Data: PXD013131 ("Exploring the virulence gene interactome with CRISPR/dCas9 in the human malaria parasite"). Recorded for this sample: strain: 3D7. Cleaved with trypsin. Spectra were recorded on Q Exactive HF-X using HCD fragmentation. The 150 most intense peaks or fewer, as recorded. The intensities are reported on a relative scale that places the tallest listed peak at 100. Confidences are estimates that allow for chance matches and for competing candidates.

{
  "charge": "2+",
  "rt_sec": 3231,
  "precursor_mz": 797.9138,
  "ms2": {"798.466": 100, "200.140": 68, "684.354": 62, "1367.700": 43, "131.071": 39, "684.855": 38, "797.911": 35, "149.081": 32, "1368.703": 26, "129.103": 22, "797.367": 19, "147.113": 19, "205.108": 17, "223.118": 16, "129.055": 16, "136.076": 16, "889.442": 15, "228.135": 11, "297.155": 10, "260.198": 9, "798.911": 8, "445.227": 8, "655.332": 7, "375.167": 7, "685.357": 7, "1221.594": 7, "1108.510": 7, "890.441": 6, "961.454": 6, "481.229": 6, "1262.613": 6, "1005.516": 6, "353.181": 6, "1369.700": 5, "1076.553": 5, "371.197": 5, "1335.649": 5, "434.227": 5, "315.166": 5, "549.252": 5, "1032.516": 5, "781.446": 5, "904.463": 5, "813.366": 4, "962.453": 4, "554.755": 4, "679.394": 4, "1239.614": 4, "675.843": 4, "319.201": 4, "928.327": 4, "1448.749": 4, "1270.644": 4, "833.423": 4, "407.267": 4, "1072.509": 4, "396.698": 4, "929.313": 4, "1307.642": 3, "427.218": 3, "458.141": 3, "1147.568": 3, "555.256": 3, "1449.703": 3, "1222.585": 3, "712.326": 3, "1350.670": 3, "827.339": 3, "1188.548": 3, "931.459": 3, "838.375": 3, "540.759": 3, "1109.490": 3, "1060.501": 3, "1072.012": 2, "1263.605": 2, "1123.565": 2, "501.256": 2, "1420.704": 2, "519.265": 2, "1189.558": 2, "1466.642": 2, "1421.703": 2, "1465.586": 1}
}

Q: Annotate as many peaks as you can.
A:
y(1)+ +K	147.113
y(2)+ +L	260.198
y(3)+ +F	407.267
y(10)+	1270.644
y(11)+ +P	1367.700
y(11)++	684.354
b(2)+ +NI	228.135
b(8)+	931.459
b(9)+ +E	1060.501
b(11)+ +QF	1335.649
y(1)-H2O+	129.103
y(11)-NH3+	1350.670
y(11)-NH3++	675.843
a(2)+	200.140
a(9)+	1032.516
a(11)+	1307.642
y(11)++ isotope	684.855
y(11)++ 2nd isotope	685.357
y(11)+ isotope	1368.703
y(11)+ 2nd isotope	1369.700

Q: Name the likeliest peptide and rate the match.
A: NIPFSTRDEQFLK
ID confidence: 0.99
Lower-ranked matches: none

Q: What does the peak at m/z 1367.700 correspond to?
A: Ion: y(11)+. m/z: 1367.700. Corresponds to the last 11 residues (PFSTRDEQFLK), charge 1+.

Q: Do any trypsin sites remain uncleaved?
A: No cut occurred after R7, so the count is 1.